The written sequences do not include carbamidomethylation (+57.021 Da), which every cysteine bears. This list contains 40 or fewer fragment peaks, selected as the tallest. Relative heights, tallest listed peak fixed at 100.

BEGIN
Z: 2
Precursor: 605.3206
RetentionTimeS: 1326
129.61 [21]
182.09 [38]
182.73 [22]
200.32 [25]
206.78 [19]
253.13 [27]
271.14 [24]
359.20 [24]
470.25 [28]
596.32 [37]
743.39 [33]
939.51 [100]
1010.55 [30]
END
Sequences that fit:
1) QAAPVQQQPSR	0.90
Molecular formula: C50H84N18O17; Monoisotopic mass: 1208.6262 Da; Mass error: +0.4 ppm; Share of listed intensity explained: 80%; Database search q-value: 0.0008; Measured neutral mass: 1208.627 Da; Residues the ladder does not order: Q1-A2, P4-V5, P9-R11
Identified fragments: 359.20: y3 | 743.39: y6 | 939.51: y8 | 470.25: y8++ | 1010.55: y9 | 271.14: b3 | 182.09: b2-H2O | 253.13: b3-H2O | 596.32: precursor-H2O++

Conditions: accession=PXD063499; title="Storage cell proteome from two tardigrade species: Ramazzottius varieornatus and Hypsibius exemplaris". Organisms in this study: Ramazzottius varieornatus and Hypsibius exemplaris. The protease here was trypsin. Measured on Orbitrap Exploris 480 (HCD).